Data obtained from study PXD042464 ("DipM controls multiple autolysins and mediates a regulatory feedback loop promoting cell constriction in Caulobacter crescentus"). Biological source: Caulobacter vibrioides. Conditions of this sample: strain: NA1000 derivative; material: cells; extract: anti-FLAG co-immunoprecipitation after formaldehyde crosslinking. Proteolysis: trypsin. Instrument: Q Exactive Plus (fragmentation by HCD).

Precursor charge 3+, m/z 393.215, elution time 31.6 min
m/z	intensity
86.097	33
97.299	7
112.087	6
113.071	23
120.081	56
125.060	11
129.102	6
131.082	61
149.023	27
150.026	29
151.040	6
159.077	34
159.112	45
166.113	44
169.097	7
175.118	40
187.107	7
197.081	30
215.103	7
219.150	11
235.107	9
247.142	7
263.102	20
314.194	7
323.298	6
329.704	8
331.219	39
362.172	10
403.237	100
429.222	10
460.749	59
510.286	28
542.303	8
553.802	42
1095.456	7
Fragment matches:
mz,ion
403.237,y_6²⁺
131.082,a_2
460.749,y_7²⁺
120.081,Imm-F
159.112,int. SV-CO
166.113,y_2²⁺
553.802,y_9²⁺
175.118,y_1
331.219,y_2
159.077,b_2
86.097,Imm-L/I
510.286,y_8²⁺
263.102,int. DF
219.150,int. FV-CO
429.222,y_3-NH3
362.172,int. VDF
235.107,int. DF-CO
329.704,y_5²⁺
542.303,y_4-NH3
169.097,int. SV-H2O
215.103,int. VD
187.107,int. SV
314.194,y_2-NH3
247.142,int. FV
112.087,Imm-R-NH3
Sequence: ASVDFVLDRR
Confidence: secure
Mods: none; Chemical formula: C51H84N16O16; Monoisotopic mass: 1176.6251 Da; Intensity explained: 82%; Backbone bonds with an ion: 7 of 9; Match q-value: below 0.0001; Protein match: Dimethylallyltransferase/geranyltranstransferase (CCNA_02150, A0A0H3C9P5); Taxon: Caulobacter vibrioides; Observed mass: 1176.623 Da